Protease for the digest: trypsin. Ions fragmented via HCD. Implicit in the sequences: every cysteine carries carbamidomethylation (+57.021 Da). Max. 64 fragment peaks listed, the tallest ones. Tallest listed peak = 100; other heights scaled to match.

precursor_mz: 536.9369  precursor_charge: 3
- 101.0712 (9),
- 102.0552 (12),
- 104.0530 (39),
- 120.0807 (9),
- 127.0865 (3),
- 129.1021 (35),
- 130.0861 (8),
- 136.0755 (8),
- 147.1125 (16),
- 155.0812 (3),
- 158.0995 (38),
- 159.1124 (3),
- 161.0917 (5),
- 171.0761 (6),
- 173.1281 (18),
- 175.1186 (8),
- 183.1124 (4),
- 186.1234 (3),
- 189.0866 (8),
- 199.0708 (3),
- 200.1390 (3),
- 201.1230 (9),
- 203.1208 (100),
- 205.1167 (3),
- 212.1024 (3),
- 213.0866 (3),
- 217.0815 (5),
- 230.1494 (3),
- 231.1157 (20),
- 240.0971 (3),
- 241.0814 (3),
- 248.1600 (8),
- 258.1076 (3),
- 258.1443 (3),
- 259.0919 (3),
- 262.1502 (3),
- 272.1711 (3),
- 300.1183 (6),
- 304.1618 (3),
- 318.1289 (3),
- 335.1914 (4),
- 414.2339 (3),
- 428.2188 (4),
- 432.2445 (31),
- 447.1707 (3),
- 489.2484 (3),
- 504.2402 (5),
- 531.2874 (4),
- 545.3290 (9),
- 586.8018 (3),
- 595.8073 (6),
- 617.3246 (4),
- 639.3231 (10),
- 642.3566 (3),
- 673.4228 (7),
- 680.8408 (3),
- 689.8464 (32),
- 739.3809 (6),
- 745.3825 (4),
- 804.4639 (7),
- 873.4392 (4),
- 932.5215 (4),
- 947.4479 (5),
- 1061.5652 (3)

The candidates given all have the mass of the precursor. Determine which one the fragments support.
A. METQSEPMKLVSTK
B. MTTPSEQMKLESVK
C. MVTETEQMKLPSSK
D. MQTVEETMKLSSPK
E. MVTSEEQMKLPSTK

Answer: E
b and y ions with a match: 4 for A, 2 for B, 6 for C, 2 for D and 15 for E.

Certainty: 99%
Peaks accounted for: 101.0712 is imm(Q); 102.0552 is imm(E); 104.0530 is imm(M); 129.1021 is y1-H2O; 130.0861 is y1-NH3; 147.1125 is y1; 161.0917 is internal-TS-CO; 171.0761 is internal-TS-H2O; 173.1281 is internal-VT-CO; 183.1124 is internal-VT-H2O; 189.0866 is internal-TS; 199.0708 is internal-SE-H2O; 201.1230 is internal-VT; 203.1208 is a2; 217.0815 is internal-SE; 230.1494 is y2-H2O; 231.1157 is b2; 240.0971 is internal-EQ-H2O; 241.0814 is internal-EE-H2O; 248.1600 is y2; 258.1076 is internal-EQ; 259.0919 is internal-EE; 300.1183 is internal-TSE-H2O; 318.1289 is internal-TSE; 335.1914 is y3; 414.2339 is y4-H2O; 432.2445 is y4; 447.1707 is internal-TSEE; 531.2874 is y9++; 545.3290 is y5; 586.8018 is y10-H2O++; 595.8073 is y10++; 639.3231 is y11++; 673.4228 is y6; 680.8408 is y12-H2O++; 689.8464 is y12++; 739.3809 is y13++; 804.4639 is y7; 932.5215 is y8; 1061.5652 is y9